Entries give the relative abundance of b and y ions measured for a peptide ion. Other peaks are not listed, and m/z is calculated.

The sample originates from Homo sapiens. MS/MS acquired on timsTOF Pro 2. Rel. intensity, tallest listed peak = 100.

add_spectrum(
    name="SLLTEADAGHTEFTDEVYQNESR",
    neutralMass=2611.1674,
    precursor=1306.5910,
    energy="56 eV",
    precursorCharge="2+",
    mzs=[391.194,415.255,505.237,615.335,633.295,730.362,796.358,858.420,895.427,995.479,1024.469,1240.544,1516.655],
    intensities=[93,58,57,67,82,100,23,64,67,74,45,100,74],
    assignment=["y3","b4","y4","b6","y5","b7","y6","b9","y7","b10","y8","y10","y12"]
)

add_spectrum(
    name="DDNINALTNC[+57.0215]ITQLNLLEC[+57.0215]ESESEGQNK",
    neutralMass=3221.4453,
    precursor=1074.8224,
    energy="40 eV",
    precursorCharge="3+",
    mzs=[345.104,446.236,458.188,572.231,575.278,584.233,643.268,648.754,662.310,705.296,756.352,761.838,791.353,818.860,857.400,875.402,878.385,939.431,971.443,989.955,1007.428,1046.497,1126.512,1167.458,1234.057,1244.558,1290.599,1296.501,1345.605,1383.139,1409.585,1473.664,1522.669,1636.712],
    intensities=[43,41,25,21,20,25,34,26,39,28,100,15,3,32,16,30,42,29,16,24,18,18,22,10,19,23,21,14,32,12,11,22,27,13],
    assignment=["b3","y4","b4","b5","y5","y10 2+","b6","y11 2+","y6","y12 2+","b7","y13 2+","y7","y14 2+","b8","y15 2+","y8","y16 2+","b9","y17 2+","y9","y18 2+","y19 2+","y10","y21 2+","b11","y22 2+","y11","b12","y24 2+","y12","b13","y13","y14"]
)

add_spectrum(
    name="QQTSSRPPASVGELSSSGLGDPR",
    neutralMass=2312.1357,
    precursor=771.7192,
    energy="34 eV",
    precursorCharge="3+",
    mzs=[272.172,557.304,570.294,614.326,663.326,688.337,701.358,719.868,763.384,764.884,788.390,813.410,875.422,988.506,1021.493,1029.016,1040.512,1117.548,1174.570],
    intensities=[100,27,60,36,51,4,100,60,52,77,53,61,57,11,87,27,10,28,13],
    assignment=["y2","y5","b11 2+","y6","b13 2+","b6","y7","b14 2+","b15 2+","y16 2+","y8","y17 2+","y9","y10","b21 2+","y21 2+","b10","y11","y12"]
)

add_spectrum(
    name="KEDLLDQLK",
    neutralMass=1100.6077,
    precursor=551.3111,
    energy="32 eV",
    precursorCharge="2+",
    mzs=[260.197,388.255,503.282,616.366,714.367,729.451,842.425,844.477,955.509,973.520],
    intensities=[47,34,60,100,30,16,88,62,52,47],
    assignment=["y2","y3","y4","y5","b6","y6","b7","y7","b8","y8"]
)

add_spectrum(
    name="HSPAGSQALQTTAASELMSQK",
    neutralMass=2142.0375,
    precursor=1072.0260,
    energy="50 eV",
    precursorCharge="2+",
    mzs=[393.188,606.328,665.300,735.371,736.337,822.403,849.421,893.440,964.477,977.480,1065.525,1166.572,1250.612,1321.650],
    intensities=[94,74,66,71,100,8,75,8,55,24,42,66,64,99],
    assignment=["b4","y5","b7","y6","b8","y7","b9","y8","y9","b10","y10","y11","b13","b14"]
)

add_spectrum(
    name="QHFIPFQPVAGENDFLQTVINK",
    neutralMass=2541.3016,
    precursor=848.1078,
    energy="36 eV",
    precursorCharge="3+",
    mzs=[374.240,449.732,473.308,526.277,547.793,574.356,660.843,702.414,770.398,815.499,822.933,864.412,898.457,962.567,995.510,1077.594,1094.578,1165.615,1448.738],
    intensities=[87,95,64,77,100,92,99,29,67,45,96,69,83,54,37,74,58,35,40],
    assignment=["y3","b7 2+","y4","b4","b9 2+","y5","y11 2+","y6","b6","y7","y15 2+","b15 2+","b7","y8","b8","y9","b9","b10","y13"]
)